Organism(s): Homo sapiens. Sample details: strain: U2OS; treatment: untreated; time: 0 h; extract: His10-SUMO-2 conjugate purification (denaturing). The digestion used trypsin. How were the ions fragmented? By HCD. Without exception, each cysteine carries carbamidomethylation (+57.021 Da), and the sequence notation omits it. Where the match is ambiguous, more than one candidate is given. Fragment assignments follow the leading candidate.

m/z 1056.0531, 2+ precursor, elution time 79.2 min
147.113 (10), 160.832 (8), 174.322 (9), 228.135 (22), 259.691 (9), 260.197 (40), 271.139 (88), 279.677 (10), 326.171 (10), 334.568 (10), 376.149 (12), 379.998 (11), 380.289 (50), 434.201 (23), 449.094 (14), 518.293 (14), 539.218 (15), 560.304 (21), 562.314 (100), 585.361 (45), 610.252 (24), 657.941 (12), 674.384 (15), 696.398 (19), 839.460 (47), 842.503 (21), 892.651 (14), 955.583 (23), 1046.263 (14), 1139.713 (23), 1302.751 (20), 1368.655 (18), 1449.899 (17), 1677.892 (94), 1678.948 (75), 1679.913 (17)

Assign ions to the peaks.
y1 = 147.113; y2 = 260.197; y5 = 585.361; y7 = 842.503; y8 = 955.583; y10 = 1139.713; y11 = 1302.751; y14 = 1677.892; y14++ = 839.460; b2 = 271.139; b3 = 434.201; y6-H2O = 696.398; int PID = 326.171; int YPD = 376.149; int PDYYA = 610.252

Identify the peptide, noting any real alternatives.
(carb)-VQYPDYYAIIKEPIDLK
Assignment confidence: confident, 99%

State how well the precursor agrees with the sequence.
The calculated m/z equals 1056.0566; accordingly, the error equals -3.3 ppm.

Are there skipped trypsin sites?
Count: 1. Location: after K11.

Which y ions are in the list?
y1, y2, y5, y7, y8, y10, y11 and y14.